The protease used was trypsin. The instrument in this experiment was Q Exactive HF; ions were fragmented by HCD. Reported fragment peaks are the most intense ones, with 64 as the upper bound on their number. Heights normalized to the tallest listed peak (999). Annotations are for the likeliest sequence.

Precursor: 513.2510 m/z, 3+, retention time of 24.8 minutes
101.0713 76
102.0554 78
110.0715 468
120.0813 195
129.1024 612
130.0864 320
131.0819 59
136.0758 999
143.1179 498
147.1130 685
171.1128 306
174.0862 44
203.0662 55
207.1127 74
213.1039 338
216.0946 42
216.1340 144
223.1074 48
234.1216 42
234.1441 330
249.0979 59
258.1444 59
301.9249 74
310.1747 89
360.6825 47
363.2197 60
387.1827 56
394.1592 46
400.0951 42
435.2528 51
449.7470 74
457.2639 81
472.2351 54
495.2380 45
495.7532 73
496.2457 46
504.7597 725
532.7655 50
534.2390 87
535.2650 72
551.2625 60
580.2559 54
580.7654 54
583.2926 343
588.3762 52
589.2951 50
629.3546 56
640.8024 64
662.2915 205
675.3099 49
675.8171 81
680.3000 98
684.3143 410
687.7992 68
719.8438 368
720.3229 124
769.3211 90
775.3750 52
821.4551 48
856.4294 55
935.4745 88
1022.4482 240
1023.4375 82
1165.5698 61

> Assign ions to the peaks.
y1	147.1130
y2	234.1441
y8	935.4745
y9 2+	532.7655
y10	1165.5698
y10 2+	583.2926
y11 2+	640.8024
y12 2+	684.3143
y13 2+	719.8438
b2	171.1128
b3	258.1444
y1-H2O	129.1024
y1-NH3	130.0864
y2-H2O	216.1340
y12-H2O 2+	675.3099
b13-NH3 2+	687.7992
a2	143.1179
Imm-E	102.0554

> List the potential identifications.
VASDTEDTDRITSK
Reliability: secure, 99%

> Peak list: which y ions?
y1, y2, y8, y9, y10, y11, y12 and y13.

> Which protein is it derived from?
Arginine-glutamic acid dipeptide repeats protein (Rere, Q80TZ9), residues 654 to 667.

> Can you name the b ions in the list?
b2 and b3.

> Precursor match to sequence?
With a calculated m/z of 513.2495, the error comes to +2.9 ppm.